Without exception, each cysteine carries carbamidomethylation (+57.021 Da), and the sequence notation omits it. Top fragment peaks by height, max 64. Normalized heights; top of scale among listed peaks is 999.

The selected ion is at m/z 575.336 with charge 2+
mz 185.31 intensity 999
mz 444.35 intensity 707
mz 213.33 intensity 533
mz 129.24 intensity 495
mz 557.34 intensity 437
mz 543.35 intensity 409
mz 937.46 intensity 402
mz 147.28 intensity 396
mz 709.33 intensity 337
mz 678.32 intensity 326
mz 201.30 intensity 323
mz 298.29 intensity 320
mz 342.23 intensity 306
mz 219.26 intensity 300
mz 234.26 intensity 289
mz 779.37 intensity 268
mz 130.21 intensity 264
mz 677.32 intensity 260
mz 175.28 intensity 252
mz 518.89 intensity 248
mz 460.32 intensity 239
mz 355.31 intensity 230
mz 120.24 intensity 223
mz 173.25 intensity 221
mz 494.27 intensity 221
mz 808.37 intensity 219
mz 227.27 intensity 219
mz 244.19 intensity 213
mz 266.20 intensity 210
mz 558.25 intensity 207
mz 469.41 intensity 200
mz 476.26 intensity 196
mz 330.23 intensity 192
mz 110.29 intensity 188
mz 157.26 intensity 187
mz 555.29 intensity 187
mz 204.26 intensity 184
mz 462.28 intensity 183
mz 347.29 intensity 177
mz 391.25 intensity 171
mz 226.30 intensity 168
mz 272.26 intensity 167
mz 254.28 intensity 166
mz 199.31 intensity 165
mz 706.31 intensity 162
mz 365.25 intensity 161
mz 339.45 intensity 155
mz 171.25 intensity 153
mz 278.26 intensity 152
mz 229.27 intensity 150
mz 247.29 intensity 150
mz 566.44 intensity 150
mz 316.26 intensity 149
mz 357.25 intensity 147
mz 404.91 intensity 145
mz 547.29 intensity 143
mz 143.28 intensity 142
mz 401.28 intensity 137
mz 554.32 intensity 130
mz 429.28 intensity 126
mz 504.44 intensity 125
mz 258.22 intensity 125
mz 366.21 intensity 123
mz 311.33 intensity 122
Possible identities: {"LVEVHQPLSK": "99%"}
Formula: C52H88N14O15 | Intensity explained: 41% | Backbone bonds with an ion: 8 of 9
Assignments:
m/z 147.28: y1+
m/z 234.26: y2+
m/z 347.29: y3+
m/z 444.35: y4+
m/z 709.33: y6+
m/z 355.31: y6++
m/z 808.37: y7+
m/z 404.91: y7++
m/z 937.46: y8+
m/z 469.41: y8++
m/z 518.89: y9++
m/z 213.33: b2+
m/z 342.23: b3+
m/z 706.31: b6+
m/z 129.24: y1-H2O+
m/z 330.23: y3-NH3+
m/z 185.31: a2+
m/z 566.44: precursor-H2O++
m/z 110.29: immonium H

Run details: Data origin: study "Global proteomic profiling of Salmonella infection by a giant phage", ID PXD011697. Biological source: Salmonella phage SPN3US. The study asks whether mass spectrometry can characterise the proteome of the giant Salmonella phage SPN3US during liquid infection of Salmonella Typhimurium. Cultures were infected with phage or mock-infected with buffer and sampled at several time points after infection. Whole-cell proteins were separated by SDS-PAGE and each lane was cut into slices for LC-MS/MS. Digestion was done with trypsin. Acquisition was done on Orbitrap Fusion Lumos. Fragments were measured at unit resolution, so match them within 0.5 m/z.